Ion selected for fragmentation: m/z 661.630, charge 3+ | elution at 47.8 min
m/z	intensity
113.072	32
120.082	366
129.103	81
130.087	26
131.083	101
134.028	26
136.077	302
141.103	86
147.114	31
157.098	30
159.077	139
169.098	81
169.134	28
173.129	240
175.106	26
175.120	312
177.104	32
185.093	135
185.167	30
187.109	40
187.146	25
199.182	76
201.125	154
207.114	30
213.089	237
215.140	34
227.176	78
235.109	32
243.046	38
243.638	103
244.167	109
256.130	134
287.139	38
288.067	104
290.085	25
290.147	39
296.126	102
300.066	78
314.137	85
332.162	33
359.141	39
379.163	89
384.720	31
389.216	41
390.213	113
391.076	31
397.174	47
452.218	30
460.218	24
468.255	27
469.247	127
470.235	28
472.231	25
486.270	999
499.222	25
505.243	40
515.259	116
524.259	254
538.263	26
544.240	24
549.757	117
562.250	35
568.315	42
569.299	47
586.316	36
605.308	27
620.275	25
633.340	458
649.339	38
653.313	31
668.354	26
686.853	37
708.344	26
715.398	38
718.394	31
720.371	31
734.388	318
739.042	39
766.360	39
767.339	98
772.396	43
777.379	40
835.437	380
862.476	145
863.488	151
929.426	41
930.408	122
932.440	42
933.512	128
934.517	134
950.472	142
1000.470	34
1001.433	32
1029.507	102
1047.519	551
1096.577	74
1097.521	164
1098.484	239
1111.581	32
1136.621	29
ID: TC(cam)QC(cam)SVSLPDTTFPVDR (confidence 90%)
Mods: carbamidomethylation on C2 and carbamidomethylation on C4; Explained intensity: 54%; Cleavages seen: 9 of 16
Peak annotations:
120.082  immonium F
169.098  SV-H2O internal
173.129  SL-CO internal
175.120  y1+
185.093  PD-CO internal
187.109  SV internal
201.125  SL internal
213.089  PD internal
243.638  y4++
290.147  y2+
296.126  PDT-H2O internal
314.137  PDT internal
389.216  y3+
468.255  y4-H2O+
469.247  y4-NH3+
486.270  y4+
515.259  y9-H2O++
524.259  y9++
633.340  y5+
734.388  y6+
835.437  y7+
950.472  y8+
1029.507  y9-H2O+
1047.519  y9+

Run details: The sample material stems from Homo sapiens. Tandem mass spectra were obtained by HCD.